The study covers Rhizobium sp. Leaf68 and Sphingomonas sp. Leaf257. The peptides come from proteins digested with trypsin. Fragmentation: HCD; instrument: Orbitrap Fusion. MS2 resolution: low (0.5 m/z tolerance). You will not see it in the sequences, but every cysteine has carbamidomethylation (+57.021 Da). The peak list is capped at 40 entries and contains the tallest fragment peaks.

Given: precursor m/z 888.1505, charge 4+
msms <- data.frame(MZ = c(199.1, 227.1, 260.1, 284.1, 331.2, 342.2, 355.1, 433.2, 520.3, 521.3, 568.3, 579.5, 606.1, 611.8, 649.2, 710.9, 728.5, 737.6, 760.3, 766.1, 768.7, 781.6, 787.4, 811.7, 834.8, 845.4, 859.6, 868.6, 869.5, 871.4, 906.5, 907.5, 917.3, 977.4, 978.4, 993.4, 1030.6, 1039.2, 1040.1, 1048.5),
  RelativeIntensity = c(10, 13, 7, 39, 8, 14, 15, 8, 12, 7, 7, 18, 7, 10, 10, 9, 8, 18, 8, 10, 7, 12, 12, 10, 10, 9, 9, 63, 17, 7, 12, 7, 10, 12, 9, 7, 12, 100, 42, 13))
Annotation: 433.2 [y4] | 520.3 [y5 +S] | 649.2 [y6 +E] | 906.5 [y8 +EQ] | 977.4 [y9 +A] | 1048.5 [y10 +A] | 737.6 [y15²⁺] | 260.1 [b3 +SGD] | 331.2 [b4 +A] | 868.6 [b18²⁺] | 579.5 [b18³⁺] | 917.3 [b19²⁺ +P] | 611.8 [b19³⁺] | 1039.2 [b21²⁺ +PM(ox)] | 787.4 [b24³⁺ +PEG] | 834.8 [b26³⁺ +AA] | 760.3 [y7-NH3] | 859.6 [y17²⁺ or b18-H2O²⁺] | 907.5 [y8+i] | 978.4 [y9+i]
Hits:
1. SGDAANAAPKNEATDHNAPPM(ox)PEGAAAAEQESGTQK (confidence 90%)
Molecular formula: C143H225N45O59S; Calculated mass: 3548.5710 Da; Precursor mass error: +0.5 ppm; Matched intensity: 58%; Bond coverage: 12 of 35; Observed mass: 3548.573 Da; Order not fixed by the main ion series: S1-D3, A5-A18, P20-M21, P22-G24, E29-Q30, G33-K36